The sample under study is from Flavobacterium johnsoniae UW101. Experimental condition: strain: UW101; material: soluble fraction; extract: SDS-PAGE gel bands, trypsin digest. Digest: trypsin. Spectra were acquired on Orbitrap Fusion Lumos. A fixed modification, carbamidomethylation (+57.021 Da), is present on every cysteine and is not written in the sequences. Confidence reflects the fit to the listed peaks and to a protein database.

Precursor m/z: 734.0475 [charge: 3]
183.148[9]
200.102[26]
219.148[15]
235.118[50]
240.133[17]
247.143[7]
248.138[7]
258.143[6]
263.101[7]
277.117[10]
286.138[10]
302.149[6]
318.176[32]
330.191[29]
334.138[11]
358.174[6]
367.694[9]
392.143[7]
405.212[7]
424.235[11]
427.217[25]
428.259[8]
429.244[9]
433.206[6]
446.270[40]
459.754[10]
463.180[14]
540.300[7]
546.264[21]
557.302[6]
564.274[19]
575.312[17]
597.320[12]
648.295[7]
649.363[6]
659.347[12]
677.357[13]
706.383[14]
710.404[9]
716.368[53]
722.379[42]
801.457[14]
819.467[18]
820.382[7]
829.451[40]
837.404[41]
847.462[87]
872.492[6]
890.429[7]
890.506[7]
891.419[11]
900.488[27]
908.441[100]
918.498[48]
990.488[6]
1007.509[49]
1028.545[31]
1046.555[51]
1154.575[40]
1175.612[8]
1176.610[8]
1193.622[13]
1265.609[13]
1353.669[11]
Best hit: HPLTDIGLAQFVADFEKGNK
Confidence: confident, 99%
Modified residues: none
Formula: C100H154N26O30
Calculated monoisotopic mass: 2199.1324 Da
Explained intensity: 94%
Protein match: Probable transaldolase (tal, A5FB46)
Taxon: Flavobacterium johnsoniae
Neutral mass: 2199.121 Da
Matched peaks:
- 200.102: int. AQ
- 219.148: int. FV-CO
- 235.118: b2
- 240.133: int. EK-H2O
- 247.143: int. FV
- 258.143: int. EK
- 263.101: int. DF
- 277.117: int. FE
- 286.138: int. DIG
- 318.176: y3
- 330.191: b3-H2O
- 334.138: int. ADF
- 367.694: b7^2+
- 392.143: int. DFE
- 405.212: int. FEK
- 424.235: b8^2+
- 427.217: int. PLTD
- 428.259: y4-H2O
- 429.244: y4-NH3
- 433.206: int. FVAD
- 446.270: y4
- 459.754: b9^2+
- 463.180: int. ADFE
- 540.300: int. PLTDI
- 546.264: b5-H2O
- 557.302: y5-H2O
- 564.274: b5
- 575.312: y5
- 597.320: b11^2+
- 649.363: a6
- 659.347: b6-H2O
- 677.357: b6
- 716.368: b7-H2O
- 722.379: y6
- 819.467: a8
- 820.382: y7-NH3
- 829.451: b8-H2O
- 837.404: y7
- 847.462: b8
- 890.429: y8-H2O
- 890.506: a9
- 891.419: y8-NH3
- 900.488: b9-H2O
- 908.441: y8
- 918.498: b9
- 990.488: y9-NH3
- 1007.509: y9
- 1028.545: b10-H2O
- 1046.555: b10
- 1154.575: y10
- 1175.612: b11-H2O
- 1176.610: b11-H2O M+1
- 1193.622: b11
- 1265.609: y11-NH3
- 1353.669: y12